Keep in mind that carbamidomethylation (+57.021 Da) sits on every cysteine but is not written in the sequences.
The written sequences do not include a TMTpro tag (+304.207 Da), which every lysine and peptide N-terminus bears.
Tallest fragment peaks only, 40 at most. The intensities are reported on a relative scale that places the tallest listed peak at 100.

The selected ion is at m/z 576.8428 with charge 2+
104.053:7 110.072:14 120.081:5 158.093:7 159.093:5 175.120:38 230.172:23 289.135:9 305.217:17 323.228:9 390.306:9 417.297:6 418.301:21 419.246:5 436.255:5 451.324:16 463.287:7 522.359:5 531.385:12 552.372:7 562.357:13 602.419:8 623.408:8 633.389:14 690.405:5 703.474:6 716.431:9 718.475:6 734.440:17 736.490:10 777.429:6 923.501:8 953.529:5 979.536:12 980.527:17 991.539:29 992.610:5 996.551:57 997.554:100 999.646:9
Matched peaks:
mz,ion
104.053,Imm-M
158.093,y_1-NH3
175.120,y_1
289.135,y_2-NH3
305.217,cleaved tag
419.246,y_3
463.287,b_2
562.357,b_3
633.389,b_4
690.405,y_6
716.431,b_5-H2O
734.440,b_5
777.429,y_7
Possible sequences:
  ASVATLMR, secure, 99%
Modifications: only the fixed ones
Theoretical neutral mass: 1151.6657 Da
Error: +4.6 ppm
Matched intensity: 27%
Backbone bonds with an ion: 6 of 7
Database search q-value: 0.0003
Source protein: Unconventional myosin-Ib (Myo1b, P46735)
Residues the ladder does not order: L6-M7

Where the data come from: The biological material was derived from Mus musculus. Sample conditions: material: medial prefrontal cortex. Cleavage enzyme: trypsin. The instrument used was Orbitrap Fusion Lumos.